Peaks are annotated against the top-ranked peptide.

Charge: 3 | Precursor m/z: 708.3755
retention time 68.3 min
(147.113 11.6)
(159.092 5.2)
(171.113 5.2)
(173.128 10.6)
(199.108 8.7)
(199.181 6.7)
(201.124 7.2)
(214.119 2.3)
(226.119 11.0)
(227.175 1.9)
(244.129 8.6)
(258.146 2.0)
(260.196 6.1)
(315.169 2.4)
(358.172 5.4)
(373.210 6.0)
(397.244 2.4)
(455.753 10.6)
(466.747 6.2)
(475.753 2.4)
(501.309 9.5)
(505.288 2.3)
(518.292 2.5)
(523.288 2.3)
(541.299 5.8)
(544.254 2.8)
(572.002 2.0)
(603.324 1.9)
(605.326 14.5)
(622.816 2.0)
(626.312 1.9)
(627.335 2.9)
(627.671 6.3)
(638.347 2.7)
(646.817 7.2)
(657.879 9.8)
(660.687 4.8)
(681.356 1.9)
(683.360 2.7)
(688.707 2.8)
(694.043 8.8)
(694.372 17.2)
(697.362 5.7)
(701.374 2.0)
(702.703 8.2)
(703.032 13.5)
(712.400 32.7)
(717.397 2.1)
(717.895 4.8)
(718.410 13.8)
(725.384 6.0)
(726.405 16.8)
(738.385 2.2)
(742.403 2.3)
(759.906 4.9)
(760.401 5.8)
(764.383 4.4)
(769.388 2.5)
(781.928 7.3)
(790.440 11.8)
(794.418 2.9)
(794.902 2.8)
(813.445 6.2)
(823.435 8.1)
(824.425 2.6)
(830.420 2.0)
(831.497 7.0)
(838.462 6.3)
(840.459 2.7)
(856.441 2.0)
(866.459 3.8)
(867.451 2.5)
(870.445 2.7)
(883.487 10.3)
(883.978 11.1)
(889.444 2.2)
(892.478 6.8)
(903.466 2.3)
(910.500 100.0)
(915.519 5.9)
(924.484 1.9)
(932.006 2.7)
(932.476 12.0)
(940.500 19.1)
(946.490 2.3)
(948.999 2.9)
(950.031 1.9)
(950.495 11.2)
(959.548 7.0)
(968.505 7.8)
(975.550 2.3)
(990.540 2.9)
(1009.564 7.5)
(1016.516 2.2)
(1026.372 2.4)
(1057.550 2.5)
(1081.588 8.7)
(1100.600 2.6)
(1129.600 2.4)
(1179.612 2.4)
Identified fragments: y1 at 147.113 | immonium W at 159.092 | b2-H2O at 226.119 | b2 at 244.129 | y2 at 260.196 | b3 at 358.172 | y5 at 518.292 | b4 at 544.254 | y6 at 605.326 | y16³⁺ at 627.335 | y16³⁺ isotope at 627.671 | b10²⁺ at 646.817 | y12²⁺ at 657.879 | y7-NH3 at 701.374 | parent-NH3³⁺ at 702.703 | parent-NH3³⁺ isotope at 703.032 | y13-H2O²⁺ at 717.397 | y13-NH3²⁺ at 717.895 | y7 at 718.410 | y13²⁺ at 726.405 | b12²⁺ at 759.906 | b12²⁺ isotope at 760.401 | y14-NH3²⁺ at 781.928 | y14²⁺ at 790.440 | b13-H2O²⁺ at 794.418 | b13-NH3²⁺ at 794.902 | y8 at 831.497 | y15²⁺ at 883.487 | b16²⁺ at 932.476 | y16²⁺ at 940.500 | y9 at 959.548
Hits:
1. [Carbamyl]-TVNWQHRAQQLLSSGNLK 0.99
Formula: C91H147N31O28
Monoisotopic mass: 2122.1032 Da
Error: +0.7 ppm
Intensity explained: 36%
Protein match: Lysine-specific demethylase 5B (KDM5B, Q9UGL1)
Organism: Homo sapiens

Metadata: Biological source: Homo sapiens. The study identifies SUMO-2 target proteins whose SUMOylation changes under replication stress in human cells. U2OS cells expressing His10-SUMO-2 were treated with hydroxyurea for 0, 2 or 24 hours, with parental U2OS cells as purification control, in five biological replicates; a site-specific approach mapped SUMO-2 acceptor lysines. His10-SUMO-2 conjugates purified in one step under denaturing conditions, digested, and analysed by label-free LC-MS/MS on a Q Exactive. Sample details: strain: U2OS; treatment: hydroxyurea; time: 24 h; extract: His10-SUMO-2 conjugate purification (denaturing). Proteolytic enzyme: trypsin. Fragmentation method: HCD.